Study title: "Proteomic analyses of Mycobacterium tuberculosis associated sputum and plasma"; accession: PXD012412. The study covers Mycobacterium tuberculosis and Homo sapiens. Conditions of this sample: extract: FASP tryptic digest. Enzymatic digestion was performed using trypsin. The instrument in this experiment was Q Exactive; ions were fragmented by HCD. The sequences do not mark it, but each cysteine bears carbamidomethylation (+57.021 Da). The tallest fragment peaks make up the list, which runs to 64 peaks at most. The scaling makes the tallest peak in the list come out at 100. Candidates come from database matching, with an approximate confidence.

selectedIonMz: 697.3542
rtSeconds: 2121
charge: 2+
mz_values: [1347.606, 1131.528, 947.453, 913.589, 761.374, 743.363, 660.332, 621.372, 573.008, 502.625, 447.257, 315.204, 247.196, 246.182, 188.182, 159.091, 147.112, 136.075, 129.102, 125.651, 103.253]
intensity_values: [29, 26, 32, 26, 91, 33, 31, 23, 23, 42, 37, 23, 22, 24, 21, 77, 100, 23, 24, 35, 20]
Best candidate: RSDTSLTWNSVK (fairly confident, 90%)
Modified residues: none
Precursor mass error: -4.2 ppm
Backbone bonds with an ion: 5 of 11
Source protein: Lactotransferrin (LTF, P02788)
Species: Homo sapiens
Measured neutral mass: 1392.694 Da
Residues whose order the peaks leave open: R1-L6, N9-S10
Labelled peaks:
129.102 → y1-H2O
147.112 → y1
159.091 → immonium W
246.182 → y2
315.204 → y3-H2O
447.257 → y4
660.332 → b6
743.363 → b7-H2O
761.374 → b7
947.453 → b8
1131.528 → b10-NH3